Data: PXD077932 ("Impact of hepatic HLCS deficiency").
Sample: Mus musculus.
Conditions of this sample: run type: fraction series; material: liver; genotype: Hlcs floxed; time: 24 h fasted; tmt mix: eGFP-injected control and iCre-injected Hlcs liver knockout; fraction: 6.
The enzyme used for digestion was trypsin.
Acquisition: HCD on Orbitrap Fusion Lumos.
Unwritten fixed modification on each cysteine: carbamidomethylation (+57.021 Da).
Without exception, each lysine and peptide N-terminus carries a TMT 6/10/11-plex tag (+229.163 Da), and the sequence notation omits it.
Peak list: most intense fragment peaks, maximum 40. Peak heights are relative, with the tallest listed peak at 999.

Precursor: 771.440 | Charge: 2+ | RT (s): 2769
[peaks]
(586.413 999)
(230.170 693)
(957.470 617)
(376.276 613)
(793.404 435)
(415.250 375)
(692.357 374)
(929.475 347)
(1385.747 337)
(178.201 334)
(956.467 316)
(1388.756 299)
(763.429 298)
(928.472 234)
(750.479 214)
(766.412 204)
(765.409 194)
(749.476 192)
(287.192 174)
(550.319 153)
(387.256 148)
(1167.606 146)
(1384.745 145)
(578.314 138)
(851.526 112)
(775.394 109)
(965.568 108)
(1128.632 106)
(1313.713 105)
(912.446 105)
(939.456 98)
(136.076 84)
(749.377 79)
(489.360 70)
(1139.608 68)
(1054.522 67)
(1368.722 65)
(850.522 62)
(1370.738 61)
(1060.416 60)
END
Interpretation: GQYNTYPIK
Assignment confidence: secure, 99%
PTMs: only the fixed ones | Chemical formula: C66[13C]8H114N14[15N]2O19 | Theoretical neutral mass: 1540.8655 Da | Intensity explained: 57% | Bond coverage: 8 of 8 | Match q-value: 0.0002 | Source protein: Protein transport protein Sec61 subunit alpha isoform 1 (Sec61a1, P61620) | Protein positions: 274-282 | Species: Mus musculus | Neutral mass: 1540.865 Da | Residues the ladder does not order: none
Interpreted peaks:
136.076 → imm Y
230.170 → whole tag
287.192 → b1
376.276 → y1
387.256 → a2
415.250 → b2
489.360 → y2
550.319 → a3
578.314 → b3
586.413 → y3
692.357 → b4
749.476 → y4
765.409 → a5
775.394 → b5-H2O
793.404 → b5
850.522 → y5
928.472 → a6
956.467 → b6